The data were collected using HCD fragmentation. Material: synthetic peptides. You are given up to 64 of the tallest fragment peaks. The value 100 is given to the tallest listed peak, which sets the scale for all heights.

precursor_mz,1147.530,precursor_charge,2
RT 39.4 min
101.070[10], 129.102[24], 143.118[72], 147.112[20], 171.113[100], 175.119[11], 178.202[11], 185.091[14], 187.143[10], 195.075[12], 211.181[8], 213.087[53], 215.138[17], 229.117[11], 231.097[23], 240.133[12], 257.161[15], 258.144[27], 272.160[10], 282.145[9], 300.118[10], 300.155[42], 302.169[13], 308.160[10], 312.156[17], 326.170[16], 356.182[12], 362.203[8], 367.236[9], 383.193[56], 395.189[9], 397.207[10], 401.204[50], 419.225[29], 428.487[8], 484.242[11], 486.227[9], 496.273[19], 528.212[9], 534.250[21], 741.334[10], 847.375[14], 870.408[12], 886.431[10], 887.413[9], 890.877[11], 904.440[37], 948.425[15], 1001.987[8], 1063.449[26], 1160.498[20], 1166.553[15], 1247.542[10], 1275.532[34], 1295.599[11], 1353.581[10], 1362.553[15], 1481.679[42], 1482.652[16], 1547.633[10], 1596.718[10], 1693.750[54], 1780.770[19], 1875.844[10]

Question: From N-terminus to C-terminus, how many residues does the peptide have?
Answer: 20 residues.

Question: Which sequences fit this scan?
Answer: AVETLSPDWEFDRVDDGSQK
Probability correct: 0.99

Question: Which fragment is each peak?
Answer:
147.112	y1+
362.203	y3+
419.225	y4+
534.250	y5+
904.440	y8+
1166.553	y10+
1295.599	y11+
1481.679	y12+
741.334	y12++
1596.718	y13+
1693.750	y14+
847.375	y14++
1780.770	y15+
890.877	y15++
171.113	b2+
300.155	b3+
401.204	b4+
1875.844	b16+
129.102	y1-H2O+
257.161	y2-H2O+
258.144	y2-NH3+
886.431	y8-H2O+
887.413	y8-NH3+
282.145	b3-H2O+
383.193	b4-H2O+
496.273	b5-H2O+
143.118	a2+
272.160	a3+
185.091	int. SP
187.143	int. TL-CO
213.087	int. PD
215.138	int. TL
229.117	int. VE
231.097	int. ET
300.118	int. SPD
302.169	int. TLS
486.227	int. DRVD
528.212	int. PDWE
101.070	immonium Q

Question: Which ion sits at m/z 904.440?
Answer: The m/z 904.440 peak is y8+, meaning the last 8 residues (RVDDGSQK), charge 1+.

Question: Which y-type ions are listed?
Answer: y1, y3, y4, y5, y8, y10, y11, y12, y13, y14 and y15.

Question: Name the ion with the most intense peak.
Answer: That's b2+ at m/z 171.113, in other words the first 2 residues (AV), charge 1+.